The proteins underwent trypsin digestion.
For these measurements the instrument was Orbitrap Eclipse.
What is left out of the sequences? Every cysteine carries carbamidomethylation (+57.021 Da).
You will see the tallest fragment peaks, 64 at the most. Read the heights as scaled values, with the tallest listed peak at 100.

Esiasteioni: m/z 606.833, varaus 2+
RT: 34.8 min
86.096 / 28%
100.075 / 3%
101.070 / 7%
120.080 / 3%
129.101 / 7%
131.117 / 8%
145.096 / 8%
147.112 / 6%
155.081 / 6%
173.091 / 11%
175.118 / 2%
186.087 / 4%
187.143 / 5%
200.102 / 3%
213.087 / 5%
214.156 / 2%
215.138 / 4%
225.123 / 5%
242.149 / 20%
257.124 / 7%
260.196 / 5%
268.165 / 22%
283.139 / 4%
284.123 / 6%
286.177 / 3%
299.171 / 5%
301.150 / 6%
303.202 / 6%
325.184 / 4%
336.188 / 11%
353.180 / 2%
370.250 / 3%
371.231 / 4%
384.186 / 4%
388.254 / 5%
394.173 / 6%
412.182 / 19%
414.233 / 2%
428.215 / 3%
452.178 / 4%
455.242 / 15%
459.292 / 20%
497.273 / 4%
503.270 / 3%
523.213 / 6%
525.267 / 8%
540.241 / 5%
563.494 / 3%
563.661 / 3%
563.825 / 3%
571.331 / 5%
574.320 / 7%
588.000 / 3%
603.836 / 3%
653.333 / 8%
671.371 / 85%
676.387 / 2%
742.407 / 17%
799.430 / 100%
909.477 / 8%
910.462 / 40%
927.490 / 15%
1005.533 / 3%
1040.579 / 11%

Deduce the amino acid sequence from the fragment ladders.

The precursor m/z of 606.833 at charge 2+ translates to a neutral mass of 1211.651 Da.

Beginning at water plus a proton (19.018), read the y ions from the C-terminus:
y1 147.112: +128.094 = K
y2 260.196: +113.084 = L/I
y3 388.254: +128.058 = Q
y4 459.292: +71.038 = A
y5 574.320: +115.028 = D
y6 671.371: +97.051 = P
y7 742.407: +71.036 = A
y8 799.430: +57.023 = G
y9 927.490: +128.060 = Q
y10 1040.579: +113.089 = L/I
Intact peptide (MH+) less the final y ion: 172.08 = a gap (could be A + T, in either order)

Take a proton (1.007) as the start and read the b series from the N-terminus:
b2 173.091: +172.084 = a gap (could be A + T, in either order)
b3 286.177: +113.086 = L/I
b4 414.233: +128.056 = Q

From these steps alone: {172.084}LQGAPDAQLK. Leu and Ile weigh the same, so both are written L.

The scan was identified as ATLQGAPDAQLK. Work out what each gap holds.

- AT: calculated 172.085, observed 172.084
Its calculated mass is 1211.651 Da, and the precursor gives 1211.651.

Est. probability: 0.99
Ion assignments: y8 (799.430), y6 (671.371), y9-NH3 (910.462), L/I immonium (86.096), b3-H2O (268.165), int LQ (242.149), y4 (459.292), int PDAQ (412.182), y7 (742.407), y9-H2O++ (455.242), y9 (927.490), b2 (173.091), y6++ (336.188), y10 (1040.579), y9-H2O (909.477), b6-NH3 (525.267), a2 (145.096), Q immonium (101.070), int QGA (257.124), y5 (574.320), y1-H2O (129.101), b2-H2O (155.081), int APD (284.123), y1 (147.112), y2 (260.196), int TL-CO (187.143), int LQG (299.171), y3 (388.254), int PD (213.087), int QG (186.087), int TL (215.138), y3-NH3 (371.231), int AQ (200.102), b3 (286.177), int DAQL (428.215), b4 (414.233), int LQ-CO (214.156)